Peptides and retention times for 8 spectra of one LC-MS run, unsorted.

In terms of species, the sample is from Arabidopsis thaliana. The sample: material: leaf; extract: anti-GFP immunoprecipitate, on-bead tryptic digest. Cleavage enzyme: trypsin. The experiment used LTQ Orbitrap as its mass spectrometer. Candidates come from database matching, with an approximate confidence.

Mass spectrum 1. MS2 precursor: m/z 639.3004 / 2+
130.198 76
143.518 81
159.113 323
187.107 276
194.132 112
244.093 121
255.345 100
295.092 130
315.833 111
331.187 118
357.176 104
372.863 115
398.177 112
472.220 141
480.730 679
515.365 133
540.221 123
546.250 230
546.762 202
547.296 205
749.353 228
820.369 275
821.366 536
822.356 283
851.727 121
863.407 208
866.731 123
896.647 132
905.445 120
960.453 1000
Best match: SVMPNSDQPFR
Reliability: confident
Also possible: none found
Fragment ions:
  960.45 y8
  480.73 y8(2+)
  159.11 a2
  187.11 b2
  546.25 y9(2+)
  749.35 y6
  863.41 y7
  547.30 y4
  472.22 y8-NH3(2+)
  244.09 DQ internal
RT: 56.6 min

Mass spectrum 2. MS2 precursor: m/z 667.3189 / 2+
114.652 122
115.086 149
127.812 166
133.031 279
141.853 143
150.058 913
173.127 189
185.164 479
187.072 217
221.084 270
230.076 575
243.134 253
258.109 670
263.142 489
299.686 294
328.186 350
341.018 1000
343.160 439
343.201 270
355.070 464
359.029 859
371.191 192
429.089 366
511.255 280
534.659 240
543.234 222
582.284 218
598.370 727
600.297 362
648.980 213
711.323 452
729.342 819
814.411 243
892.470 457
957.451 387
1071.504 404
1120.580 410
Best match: AGELSAAEIDNLM
Reliability: confident
Also possible: none found
Fragment ions:
  150.06 y1
  729.34 b8
  258.11 b3
  263.14 y2
  711.32 b8-H2O
  343.16 IDN internal
  1071.50 b11
  957.45 b10
  600.30 b7
  511.26 b6-H2O
  582.28 b7-H2O
  371.19 b4
RT: 98.5 min

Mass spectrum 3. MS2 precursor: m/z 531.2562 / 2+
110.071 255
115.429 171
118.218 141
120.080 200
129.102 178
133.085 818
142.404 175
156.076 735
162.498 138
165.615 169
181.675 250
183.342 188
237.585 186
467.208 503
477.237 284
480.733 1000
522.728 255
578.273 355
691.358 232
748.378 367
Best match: TPDGLFFQH
Reliability: confident
Also possible: none found
Fragment ions:
  480.73 y8(2+)
  156.08 y1
  748.38 y6
  578.27 y4
  110.07 imm. H
  691.36 y5
  120.08 imm. F
RT: 75.9 min

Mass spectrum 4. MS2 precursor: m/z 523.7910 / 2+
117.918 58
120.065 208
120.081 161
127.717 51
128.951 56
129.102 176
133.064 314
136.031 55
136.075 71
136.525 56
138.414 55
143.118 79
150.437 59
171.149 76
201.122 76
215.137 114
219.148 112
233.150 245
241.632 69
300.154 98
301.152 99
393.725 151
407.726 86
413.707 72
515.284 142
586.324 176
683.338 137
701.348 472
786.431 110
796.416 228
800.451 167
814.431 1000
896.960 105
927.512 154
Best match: GKDTIADIIT
Reliability: confident
Also possible: none found
Fragment ions:
  814.43 b8
  701.35 b7
  233.15 y2
  796.42 b8-H2O
  120.07 y1
  586.32 b6
  927.51 b9
  515.28 b5
  683.34 b7-H2O
  215.14 y2-H2O
  301.15 b3
  300.15 IAD internal
  407.73 b8(2+)
RT: 73.3 min

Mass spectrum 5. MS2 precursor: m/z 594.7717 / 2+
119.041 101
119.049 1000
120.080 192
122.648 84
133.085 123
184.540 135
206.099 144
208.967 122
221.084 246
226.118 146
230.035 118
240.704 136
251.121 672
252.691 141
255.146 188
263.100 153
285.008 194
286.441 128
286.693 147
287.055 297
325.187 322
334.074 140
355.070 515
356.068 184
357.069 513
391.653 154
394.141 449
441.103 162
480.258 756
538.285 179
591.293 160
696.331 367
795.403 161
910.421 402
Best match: MFDVSEPQVH
Reliability: confident
Also possible: none found
Fragment ions:
  480.26 y4
  251.12 a2
  394.14 b3
  910.42 y8
  696.33 y6
  325.19 PQV internal
  120.08 imm. F
  255.15 y2
  795.40 y7
  591.29 y5-H2O
RT: 65.2 min

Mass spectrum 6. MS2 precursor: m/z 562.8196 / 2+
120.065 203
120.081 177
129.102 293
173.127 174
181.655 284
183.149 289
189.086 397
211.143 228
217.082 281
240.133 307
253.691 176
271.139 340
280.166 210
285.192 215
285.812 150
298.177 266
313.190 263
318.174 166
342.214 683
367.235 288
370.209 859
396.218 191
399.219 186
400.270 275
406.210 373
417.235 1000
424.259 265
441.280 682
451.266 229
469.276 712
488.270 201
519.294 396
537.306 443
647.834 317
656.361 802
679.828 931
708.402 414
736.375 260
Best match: VGGVGVPAAPSIT
Reliability: confident
Also possible: none found
Fragment ions:
  417.24 y4
  370.21 b5
  656.36 y7
  469.28 b6
  342.21 a5
  441.28 a6
  537.31 PAAPSI internal
  708.40 b9
  271.14 GGVG internal
  240.13 PAA internal
  129.10 a2
  298.18 PSI internal
  313.19 b4
  451.27 b6-H2O
  285.19 a4
  280.17 PSI-H2O internal
  120.07 y1
  488.27 y5
  399.22 y4-H2O
RT: 75.2 min

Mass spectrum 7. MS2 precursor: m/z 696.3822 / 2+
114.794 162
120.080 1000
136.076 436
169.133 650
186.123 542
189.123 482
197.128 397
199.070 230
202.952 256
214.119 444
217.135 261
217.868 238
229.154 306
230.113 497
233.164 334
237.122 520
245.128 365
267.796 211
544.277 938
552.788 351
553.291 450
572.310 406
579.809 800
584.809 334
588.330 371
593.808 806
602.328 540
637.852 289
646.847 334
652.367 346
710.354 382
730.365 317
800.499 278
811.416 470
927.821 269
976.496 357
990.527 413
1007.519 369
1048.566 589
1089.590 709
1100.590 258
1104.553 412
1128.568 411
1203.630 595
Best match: VPFLDKEFLNVA
Reliability: probable
Also possible: VPFLDKEFINVA (unlikely)
Mass alone cannot separate the I and L versions.
Fragment ions for the leading candidate:
  120.08 imm. F
  593.81 b10-NH3(2+)
  1089.59 b9
  169.13 a2
  1203.63 b10
  1048.57 y9
  602.33 b10(2+)
  189.12 y2
  572.31 b5
  197.13 b2
  976.50 b8
  646.85 y11(2+)
  637.85 y11-H2O(2+)
RT: 104.4 min

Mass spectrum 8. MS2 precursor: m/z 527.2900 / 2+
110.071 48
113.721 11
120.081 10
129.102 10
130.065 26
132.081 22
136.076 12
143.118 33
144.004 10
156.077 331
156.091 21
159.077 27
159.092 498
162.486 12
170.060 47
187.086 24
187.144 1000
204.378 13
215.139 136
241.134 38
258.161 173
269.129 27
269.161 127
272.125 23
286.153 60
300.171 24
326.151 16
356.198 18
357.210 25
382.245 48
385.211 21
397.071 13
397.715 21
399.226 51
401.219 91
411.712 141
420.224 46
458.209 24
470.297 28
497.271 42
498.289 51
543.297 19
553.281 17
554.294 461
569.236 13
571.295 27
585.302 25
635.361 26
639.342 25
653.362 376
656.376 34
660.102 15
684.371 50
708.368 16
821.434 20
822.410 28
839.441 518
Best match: TLWVGDLLH
Reliability: confident
Also possible: none found
Fragment ions:
  187.14 a2
  839.44 y7
  159.09 imm. W
  554.29 y5
  653.36 y6
  156.08 y1
  258.16 WV-CO internal
  215.14 b2
  269.16 y2
  401.22 b3
  286.15 WV internal
  399.23 GDLL internal
  382.25 y3
  110.07 imm. H
  420.22 y7(2+)
  497.27 y4
  300.17 LW internal
  272.13 VGD internal
  385.21 VGDL internal
  821.43 y7-H2O
RT: 102.8 min